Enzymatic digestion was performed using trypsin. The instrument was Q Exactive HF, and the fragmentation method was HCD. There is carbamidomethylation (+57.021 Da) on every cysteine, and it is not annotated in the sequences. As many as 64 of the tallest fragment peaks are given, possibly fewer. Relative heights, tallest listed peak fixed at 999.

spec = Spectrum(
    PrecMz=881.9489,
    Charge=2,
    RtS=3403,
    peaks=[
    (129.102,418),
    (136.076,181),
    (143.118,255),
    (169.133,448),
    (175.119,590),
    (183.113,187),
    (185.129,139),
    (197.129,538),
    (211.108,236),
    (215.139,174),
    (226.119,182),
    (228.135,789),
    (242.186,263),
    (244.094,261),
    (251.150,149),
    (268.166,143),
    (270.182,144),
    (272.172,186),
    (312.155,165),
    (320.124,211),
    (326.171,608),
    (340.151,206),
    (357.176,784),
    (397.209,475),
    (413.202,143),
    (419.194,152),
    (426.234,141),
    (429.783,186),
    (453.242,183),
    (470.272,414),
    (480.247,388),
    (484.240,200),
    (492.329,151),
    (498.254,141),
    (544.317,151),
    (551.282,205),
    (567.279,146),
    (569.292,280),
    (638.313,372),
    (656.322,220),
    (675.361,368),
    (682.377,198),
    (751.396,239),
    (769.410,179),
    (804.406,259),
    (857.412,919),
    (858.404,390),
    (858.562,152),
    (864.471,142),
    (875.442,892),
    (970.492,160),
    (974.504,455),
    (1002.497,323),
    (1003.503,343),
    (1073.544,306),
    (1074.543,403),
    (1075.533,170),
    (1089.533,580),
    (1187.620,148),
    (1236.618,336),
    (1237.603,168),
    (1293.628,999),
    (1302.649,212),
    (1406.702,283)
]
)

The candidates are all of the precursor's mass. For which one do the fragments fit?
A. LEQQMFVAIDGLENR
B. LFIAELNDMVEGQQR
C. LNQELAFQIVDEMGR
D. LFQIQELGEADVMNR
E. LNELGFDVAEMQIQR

Chosen: E (LNELGFDVAEMQIQR).

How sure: 0.99
Fragment ions:
y(1)	175.119
y(4)	544.317
y(5)	675.361
y(6)	804.406
y(7)	875.442
y(8)	974.504
y(9)	1089.533
y(10)	1236.618
y(11)	1293.628
y(12)	1406.702
b(2)	228.135
b(3)	357.176
y(7)-NH3	858.404
y(11)-H2O++	638.313
b(2)-NH3	211.108
b(3)-NH3	340.151
b(4)-NH3	453.242
GFD internal	320.124
GFDV internal	419.194